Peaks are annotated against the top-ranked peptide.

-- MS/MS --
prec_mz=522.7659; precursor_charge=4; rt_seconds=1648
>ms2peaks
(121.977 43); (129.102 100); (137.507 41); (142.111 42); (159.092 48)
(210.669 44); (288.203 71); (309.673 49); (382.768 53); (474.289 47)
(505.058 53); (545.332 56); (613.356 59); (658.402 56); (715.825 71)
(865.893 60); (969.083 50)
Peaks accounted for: [(129.102, "y(1)-H2O"), (159.092, "immonium W"), (474.289, "y(4)"), (545.332, "y(5)"), (658.402, "y(6)"), (715.825, "b(11)^2")]
First choice: KNDFTWKHDEELADLVK (confidence 0.60)
Neutral mass: 2087.034 Da

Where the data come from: Sample organism: Eubacterium maltosivorans. Digestion protease: trypsin. Recorded with HCD fragmentation (instrument: Orbitrap Exploris 480).